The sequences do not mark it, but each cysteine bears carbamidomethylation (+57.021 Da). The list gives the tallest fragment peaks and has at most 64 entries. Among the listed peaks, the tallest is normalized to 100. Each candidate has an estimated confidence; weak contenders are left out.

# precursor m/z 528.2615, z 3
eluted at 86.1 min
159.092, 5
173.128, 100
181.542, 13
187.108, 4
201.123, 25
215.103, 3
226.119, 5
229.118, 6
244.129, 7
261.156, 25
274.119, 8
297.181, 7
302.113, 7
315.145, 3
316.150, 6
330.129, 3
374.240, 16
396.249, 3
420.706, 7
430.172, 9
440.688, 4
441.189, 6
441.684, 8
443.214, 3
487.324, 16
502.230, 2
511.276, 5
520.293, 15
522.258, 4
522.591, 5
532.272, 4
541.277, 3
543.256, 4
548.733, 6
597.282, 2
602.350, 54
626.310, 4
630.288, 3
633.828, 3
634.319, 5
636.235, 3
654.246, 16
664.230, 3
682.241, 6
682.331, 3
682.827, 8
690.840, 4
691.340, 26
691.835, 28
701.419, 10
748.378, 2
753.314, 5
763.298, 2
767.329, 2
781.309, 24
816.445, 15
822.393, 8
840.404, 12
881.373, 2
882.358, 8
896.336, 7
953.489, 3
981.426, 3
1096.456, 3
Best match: SLDWQIDVDLLNK, carrying an aluminium ion in place of three protons (+23.958 Da) at an undetermined site
Confidence: 90%
From protein: 26S proteasome non-ATPase regulatory subunit 6 (PSMD6, Q15008)
Location: 60-72
Taxon: Homo sapiens
Precursor neutral mass: 1581.763 Da
Identified fragments: 173.13: a2; 602.35: y5; 691.84: y11^2; 261.16: y2; 201.12: b2; 487.32: y4; 374.24: y3; 840.40: y7; 701.42: y6; 430.17: internal DWQ; 682.83: y11-H2O^2; 274.12: internal DW-CO; 882.36: b7; 822.39: y7-H2O; 420.71: y7^2; 302.11: internal DW; 244.13: y2-NH3; 229.12: internal LD; 316.15: b3; 159.09: immonium W; 522.59: precursor-H2O^3+i; 634.32: y10^2; 543.26: internal LDWQ; 522.26: precursor-H2O^3; 532.27: y9-H2O^2; 187.11: internal VD-CO; 541.28: y9^2; 215.10: internal VD; 630.29: b5; 953.49: y8; 981.43: b8; 315.15: internal WQ; 1096.46: b9; 748.38: y12^2; 502.23: b4

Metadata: The sample was prepared from Homo sapiens. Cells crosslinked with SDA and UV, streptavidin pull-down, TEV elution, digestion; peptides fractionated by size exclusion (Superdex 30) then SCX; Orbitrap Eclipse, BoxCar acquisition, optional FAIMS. Sample details: treatment: in situ SDA crosslinking with UV; fraction: SEC fraction 9. Enzymatic digestion was performed using trypsin. Which instrument? Orbitrap Eclipse.